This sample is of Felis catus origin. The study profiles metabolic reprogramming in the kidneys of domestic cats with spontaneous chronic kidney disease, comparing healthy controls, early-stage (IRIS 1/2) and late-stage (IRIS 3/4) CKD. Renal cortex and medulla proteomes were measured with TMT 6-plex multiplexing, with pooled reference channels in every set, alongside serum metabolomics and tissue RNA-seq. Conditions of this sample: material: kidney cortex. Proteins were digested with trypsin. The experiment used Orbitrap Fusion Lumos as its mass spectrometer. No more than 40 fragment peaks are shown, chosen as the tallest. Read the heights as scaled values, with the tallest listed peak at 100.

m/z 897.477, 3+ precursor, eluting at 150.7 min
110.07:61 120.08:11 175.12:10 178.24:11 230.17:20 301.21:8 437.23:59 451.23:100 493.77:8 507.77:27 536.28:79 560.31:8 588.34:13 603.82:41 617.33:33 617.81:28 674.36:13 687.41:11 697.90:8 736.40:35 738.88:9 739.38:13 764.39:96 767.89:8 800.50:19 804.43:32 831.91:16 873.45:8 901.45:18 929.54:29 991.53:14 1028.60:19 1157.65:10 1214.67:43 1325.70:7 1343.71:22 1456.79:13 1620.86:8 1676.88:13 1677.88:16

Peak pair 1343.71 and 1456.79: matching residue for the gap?
The match is leucine or isoleucine (L/I): gap 113.08, residue mass 113.08.

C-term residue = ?
Arginine, written R.

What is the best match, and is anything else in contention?
[TMT6plex]-AVC[Carbamidomethyl]GFHLGYLEGEVELVSGVVAR
Confidence in the match: near certain

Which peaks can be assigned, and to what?
110.07 = H immonium, 120.08 = F immonium, 175.12 = y1, 230.17 = cleaved tag, 301.21 = b1, 451.23 = b6^2, 507.77 = b7^2, 536.28 = b8^2, 560.31 = b3, 588.34 = y6, 617.33 = b4, 617.81 = b9^2, 674.36 = b10^2, 687.41 = y7, 736.40 = a5, 738.88 = b11^2, 739.38 = b11^2+i, 764.39 = b5, 800.50 = y8, 831.91 = b13^2, 873.45 = a6, 901.45 = b6, 929.54 = y9, 1028.60 = y10, 1157.65 = y11, 1214.67 = y12, 1325.70 = y13-H2O, 1343.71 = y13, 1456.79 = y14, 1676.88 = y16, 1677.88 = y16+i

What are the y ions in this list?
y1, y6, y7, y8, y9, y10, y11, y12, y13, y14 and y16.

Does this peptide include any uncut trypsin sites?
No missed sites.

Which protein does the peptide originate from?
Enoyl reductase (ER) domain-containing protein (VAT1, A0ABI7WPM1), residues 408 to 430.

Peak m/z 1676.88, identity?
The ion y16 accounts for m/z 1676.88: the last 16 residues (GYLEGEVELVSGVVAR), charge 1+.